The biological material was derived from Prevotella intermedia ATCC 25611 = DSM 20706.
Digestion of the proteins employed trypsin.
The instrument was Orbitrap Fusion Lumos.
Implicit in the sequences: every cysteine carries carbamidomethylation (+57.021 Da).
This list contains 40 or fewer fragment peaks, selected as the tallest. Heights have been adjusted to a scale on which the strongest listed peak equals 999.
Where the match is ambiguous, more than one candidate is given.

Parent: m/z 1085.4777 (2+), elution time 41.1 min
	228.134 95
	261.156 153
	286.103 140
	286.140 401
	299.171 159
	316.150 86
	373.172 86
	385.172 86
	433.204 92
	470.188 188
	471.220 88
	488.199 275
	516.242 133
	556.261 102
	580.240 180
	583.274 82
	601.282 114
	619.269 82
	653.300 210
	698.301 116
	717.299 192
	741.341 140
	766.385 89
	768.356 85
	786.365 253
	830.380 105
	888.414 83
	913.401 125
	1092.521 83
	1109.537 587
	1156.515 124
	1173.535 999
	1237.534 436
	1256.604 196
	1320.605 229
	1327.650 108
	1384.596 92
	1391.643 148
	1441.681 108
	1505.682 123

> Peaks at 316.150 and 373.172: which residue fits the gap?
gap=57.022; residue=glycine (G); residue mass=57.021

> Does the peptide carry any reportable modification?
Yes, it is modified: oxidation on M12 and oxidation on M15.

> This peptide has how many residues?
Its length is 19 residues.

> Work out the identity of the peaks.
261.156,y2
433.204,y4
580.240,y5
717.299,y6
830.380,y7
1237.534,y10
619.269,y10++
1384.596,y11
316.150,b3
373.172,b4
488.199,b5
601.282,b6
786.365,b8
516.242,y5-CH4SO
653.300,y6-CH4SO
766.385,y7-CH4SO
1173.535,y10-CH4SO
1320.605,y11-CH4SO
1391.643,y12-CH4SO
1505.682,y13-CH4SO
470.188,b5-H2O
583.274,b6-H2O
698.301,b7-NH3
768.356,b8-H2O
286.140,internal-DLG
299.171,internal-LNA

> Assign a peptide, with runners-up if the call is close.
1) SDLGDLNAFPYM(ox)LHM(ox)GDNK (0.99)

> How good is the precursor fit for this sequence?
The deviation from the calculated m/z of 1085.4826 is -4.5 ppm.

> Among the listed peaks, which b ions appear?
b3, b4, b5, b6 and b8.

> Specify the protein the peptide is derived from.
TerD domain-containing protein (CUB97_09260, A0A2M8MB32), residues 65 to 83.